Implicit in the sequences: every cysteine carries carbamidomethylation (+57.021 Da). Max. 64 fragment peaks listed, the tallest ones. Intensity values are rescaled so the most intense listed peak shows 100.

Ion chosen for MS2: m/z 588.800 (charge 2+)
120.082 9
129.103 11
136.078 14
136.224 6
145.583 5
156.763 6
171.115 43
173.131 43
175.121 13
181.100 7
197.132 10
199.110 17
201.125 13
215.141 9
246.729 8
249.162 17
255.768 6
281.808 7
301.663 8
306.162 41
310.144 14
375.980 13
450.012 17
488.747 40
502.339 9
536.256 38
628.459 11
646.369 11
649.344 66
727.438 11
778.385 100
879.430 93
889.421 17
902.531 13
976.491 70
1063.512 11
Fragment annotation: 175.121 is y1 +R, 306.162 is y2 +M, 536.256 is y4 +TE, 649.344 is y5 +L, 778.385 is y6 +E, 879.430 is y7 +T, 976.491 is y8 +P, 488.747 is y8²⁺, 1063.512 is y9 +S, 201.125 is b2 +LS, 173.131 is a2, 171.115 is int. PT-CO, 181.100 is int. PT-H2O, 197.132 is int. LT-H2O, 199.110 is int. PT, 215.141 is int. LT
Assignment: LSPTELTEMR [highly likely]
Mods: none
Elemental formula: C49H85N13O18S
Explained intensity: 74%
Source protein: Large ribosomal subunit protein mL39 (MRPL39, Q9NYK5)
Position in protein: 35-44
Taxon: Homo sapiens
Measured neutral mass: 1175.585 Da
Stretches of unproven order: T7-E8

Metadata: This one is from Homo sapiens. These are HCD spectra.